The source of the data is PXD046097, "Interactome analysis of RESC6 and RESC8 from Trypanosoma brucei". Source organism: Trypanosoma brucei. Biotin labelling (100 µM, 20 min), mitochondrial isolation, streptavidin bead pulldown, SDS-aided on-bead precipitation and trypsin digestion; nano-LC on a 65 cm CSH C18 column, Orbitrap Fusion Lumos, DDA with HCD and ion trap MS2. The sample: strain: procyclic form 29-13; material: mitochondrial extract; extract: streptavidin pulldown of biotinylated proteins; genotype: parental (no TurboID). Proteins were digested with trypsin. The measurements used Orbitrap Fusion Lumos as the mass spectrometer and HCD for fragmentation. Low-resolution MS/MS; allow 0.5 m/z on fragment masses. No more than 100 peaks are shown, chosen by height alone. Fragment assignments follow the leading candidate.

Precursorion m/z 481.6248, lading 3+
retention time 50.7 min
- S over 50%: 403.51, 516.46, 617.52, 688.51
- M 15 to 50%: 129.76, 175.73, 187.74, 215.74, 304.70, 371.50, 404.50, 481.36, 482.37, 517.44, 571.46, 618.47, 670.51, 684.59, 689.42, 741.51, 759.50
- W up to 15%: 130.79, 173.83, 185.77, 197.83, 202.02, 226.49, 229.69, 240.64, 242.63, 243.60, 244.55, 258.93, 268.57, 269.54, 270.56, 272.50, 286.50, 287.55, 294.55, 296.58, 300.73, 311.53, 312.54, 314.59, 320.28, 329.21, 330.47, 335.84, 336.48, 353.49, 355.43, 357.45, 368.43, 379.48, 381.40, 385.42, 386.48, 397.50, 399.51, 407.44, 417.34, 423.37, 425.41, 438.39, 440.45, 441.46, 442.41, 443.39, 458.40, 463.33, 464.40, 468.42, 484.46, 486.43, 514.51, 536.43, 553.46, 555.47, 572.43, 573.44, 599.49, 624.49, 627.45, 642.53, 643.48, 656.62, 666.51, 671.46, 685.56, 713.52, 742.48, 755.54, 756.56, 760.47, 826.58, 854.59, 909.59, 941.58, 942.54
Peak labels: 403.51 y(3) +VER; 516.46 y(4) +L; 617.52 y(5) +T; 688.51 y(6) +A; 759.50 y(7) +A; 484.46 b(4); 571.46 b(5) +S; 684.59 b(6) +L; 755.54 b(7) +A; 826.58 b(8) +A; 464.40 b(9)++ +T; 599.49 y(5)-H2O; 670.51 y(6)-H2O; 553.46 b(5)-H2O; 371.50 b(3) or y(7)-H2O++; 404.50 y(3) isotope; 517.44 y(4) isotope; 572.43 b(5) isotope; 618.47 y(5) isotope; 671.46 y(6)-H2O isotope; 685.56 b(6) isotope; 689.42 y(6) isotope; 756.56 b(7) isotope; 760.47 y(7) isotope
Proposed sequence: LKELSLAATLVER - very strong, 99%
Modified residues: none; Formula: C64H115N17O20; Precursor error: +1.5 ppm; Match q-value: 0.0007; Taxon: Trypanosoma brucei